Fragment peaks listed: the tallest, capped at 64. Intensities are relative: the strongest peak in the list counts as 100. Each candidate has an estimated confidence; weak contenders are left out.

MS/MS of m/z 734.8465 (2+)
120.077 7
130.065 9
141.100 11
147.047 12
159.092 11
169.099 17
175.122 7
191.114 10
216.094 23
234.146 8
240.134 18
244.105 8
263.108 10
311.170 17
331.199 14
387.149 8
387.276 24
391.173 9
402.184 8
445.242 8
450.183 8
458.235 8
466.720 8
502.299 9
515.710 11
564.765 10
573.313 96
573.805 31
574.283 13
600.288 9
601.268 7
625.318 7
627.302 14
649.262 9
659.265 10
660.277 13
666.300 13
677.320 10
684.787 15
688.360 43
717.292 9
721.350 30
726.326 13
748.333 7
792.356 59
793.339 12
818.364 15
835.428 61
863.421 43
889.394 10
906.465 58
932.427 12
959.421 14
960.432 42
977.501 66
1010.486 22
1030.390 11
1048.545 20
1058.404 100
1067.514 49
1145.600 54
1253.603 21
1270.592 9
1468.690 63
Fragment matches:
mz,ion
159.092,immonium W
216.094,b2
234.146,y2
331.199,y3
391.173,int(WGF)
402.184,b3
445.242,y4
574.283,y5
627.302,y11^2+
660.277,b6-17
721.350,y6
726.326,precursor-17^2+
748.333,b7
863.421,y8
1010.486,y9
1067.514,y10
1253.603,y11
1468.690,precursor
Likeliest peptide: TNWGFAAFENPSK
Confidence: firm, 99%
Modified residues: none; Elemental formula: C68H93N17O20; Calculated monoisotopic mass: 1467.6783 Da; Mass error: +0.1 ppm; Share of listed intensity explained: 27%; Bonds covered: 9 of 12; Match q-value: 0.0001; Measured neutral mass: 1467.678 Da

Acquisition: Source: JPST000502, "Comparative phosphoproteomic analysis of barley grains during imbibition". Cleaved with trypsin. Which instrument? TripleTOF 5600.